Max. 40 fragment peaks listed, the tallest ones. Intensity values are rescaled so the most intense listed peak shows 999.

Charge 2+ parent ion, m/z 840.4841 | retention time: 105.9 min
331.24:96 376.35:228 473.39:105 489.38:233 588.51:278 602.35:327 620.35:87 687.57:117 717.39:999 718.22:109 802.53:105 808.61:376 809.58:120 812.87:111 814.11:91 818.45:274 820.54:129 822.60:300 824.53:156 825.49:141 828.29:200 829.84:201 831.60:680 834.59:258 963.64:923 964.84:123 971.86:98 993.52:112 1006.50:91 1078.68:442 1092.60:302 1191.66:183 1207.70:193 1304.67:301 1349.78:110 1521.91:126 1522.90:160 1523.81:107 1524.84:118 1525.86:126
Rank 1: (tmt)-TAAEN(deam)EFVVLK(tmt) - 99%
Theoretical neutral mass: 1678.9547 Da | Explained intensity: 69% | Bond coverage: 9 of 10 | Neutral mass: 1678.954 Da
Peak identities:
376.35 → y1
489.38 → y2
588.51 → y3
687.57 → y4
834.59 → y5
963.64 → y6
1078.68 → y7
1207.70 → y8
1349.78 → y10
331.24 → b1
473.39 → b3
602.35 → b4
717.39 → b5
993.52 → b7
1092.60 → b8
1191.66 → b9
1304.67 → b10
818.45 → a6
831.60 → precursor-H2O++
718.22 → b5 M+1
964.84 → y6 M+1

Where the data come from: Organism of origin: Homo sapiens. The proteins had been digested by trypsin. The instrument in this experiment was Orbitrap Fusion Lumos; ions were fragmented by CID. MS2 resolution: low (0.5 m/z tolerance).